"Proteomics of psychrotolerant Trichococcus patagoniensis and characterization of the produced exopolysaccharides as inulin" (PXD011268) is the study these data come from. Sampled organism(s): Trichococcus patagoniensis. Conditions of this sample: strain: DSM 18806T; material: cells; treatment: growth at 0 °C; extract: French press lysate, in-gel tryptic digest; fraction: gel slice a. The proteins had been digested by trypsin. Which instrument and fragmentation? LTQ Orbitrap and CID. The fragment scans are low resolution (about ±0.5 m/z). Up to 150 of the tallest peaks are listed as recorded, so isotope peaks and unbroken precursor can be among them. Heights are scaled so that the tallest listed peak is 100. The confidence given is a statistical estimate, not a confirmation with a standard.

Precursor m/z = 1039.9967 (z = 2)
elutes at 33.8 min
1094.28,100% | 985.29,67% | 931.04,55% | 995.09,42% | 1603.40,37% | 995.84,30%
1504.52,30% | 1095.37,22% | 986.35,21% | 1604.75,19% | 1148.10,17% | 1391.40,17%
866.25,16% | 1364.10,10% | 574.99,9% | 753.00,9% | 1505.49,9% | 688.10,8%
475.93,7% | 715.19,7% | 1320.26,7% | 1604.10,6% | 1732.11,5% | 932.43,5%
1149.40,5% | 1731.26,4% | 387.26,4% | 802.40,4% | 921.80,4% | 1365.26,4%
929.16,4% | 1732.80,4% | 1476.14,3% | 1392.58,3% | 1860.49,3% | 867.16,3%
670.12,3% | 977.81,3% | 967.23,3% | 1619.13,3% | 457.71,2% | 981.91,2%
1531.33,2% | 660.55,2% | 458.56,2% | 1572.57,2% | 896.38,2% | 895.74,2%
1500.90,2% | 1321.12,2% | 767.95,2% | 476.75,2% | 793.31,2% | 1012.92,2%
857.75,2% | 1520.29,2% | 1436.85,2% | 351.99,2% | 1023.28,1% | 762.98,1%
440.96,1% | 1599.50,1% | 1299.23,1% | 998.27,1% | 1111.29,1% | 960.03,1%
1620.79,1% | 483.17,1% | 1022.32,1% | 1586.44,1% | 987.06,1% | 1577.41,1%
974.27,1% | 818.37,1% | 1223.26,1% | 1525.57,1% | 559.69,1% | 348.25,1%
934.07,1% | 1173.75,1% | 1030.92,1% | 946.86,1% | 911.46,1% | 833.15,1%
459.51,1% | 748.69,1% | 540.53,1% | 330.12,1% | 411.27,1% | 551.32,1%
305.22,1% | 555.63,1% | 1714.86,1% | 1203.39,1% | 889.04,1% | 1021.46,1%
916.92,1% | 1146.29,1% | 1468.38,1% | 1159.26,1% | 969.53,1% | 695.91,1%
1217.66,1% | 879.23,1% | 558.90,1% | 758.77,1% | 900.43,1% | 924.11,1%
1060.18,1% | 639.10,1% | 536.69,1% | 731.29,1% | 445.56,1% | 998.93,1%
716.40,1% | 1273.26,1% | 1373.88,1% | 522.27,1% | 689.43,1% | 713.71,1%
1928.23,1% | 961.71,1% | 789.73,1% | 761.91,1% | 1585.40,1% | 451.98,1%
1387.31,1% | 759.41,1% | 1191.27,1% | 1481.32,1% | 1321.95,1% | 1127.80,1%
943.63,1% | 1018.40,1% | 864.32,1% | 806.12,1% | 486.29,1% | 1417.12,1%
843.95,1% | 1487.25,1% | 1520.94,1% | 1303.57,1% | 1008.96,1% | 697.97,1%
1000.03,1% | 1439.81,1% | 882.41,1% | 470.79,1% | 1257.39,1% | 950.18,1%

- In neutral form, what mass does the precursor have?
  2077.979 Da, i.e. (m/z − 1.00728) × 2.

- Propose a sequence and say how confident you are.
  C[Carbamidomethyl]ADIVRSEYPEALVQEEA (firm, 99%)

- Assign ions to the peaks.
  475.93 y(4); 574.99 y(5); 688.10 y(6); 985.29 y(9); 1148.10 y(10); 1732.80 y(15); 715.19 b(6); 931.04 b(8); 1094.28 b(9); 1320.26 b(11); 660.55 b(11)^2; 1391.40 b(12); 1504.52 b(13); 753.00 b(13)^2; 1603.40 b(14); 866.25 b(15)^2; 1860.49 b(16); 995.09 b(17)^2; 670.12 y(6)-H2O; 967.23 y(9)-H2O; 476.75 y(4) isotope; 986.35 y(9) isotope; 1095.37 b(9) isotope; 1321.12 b(11) isotope; 1392.58 b(12) isotope; 1505.49 b(13) isotope

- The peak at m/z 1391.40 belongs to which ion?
  The annotation at m/z 1391.40 is b(12), which stands for the first 12 residues (CADIVRSEYPEA), charge 1+.

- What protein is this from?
  Isoleucine--tRNA ligase (ileS, A0A2T5IR36), residues 909 to 926.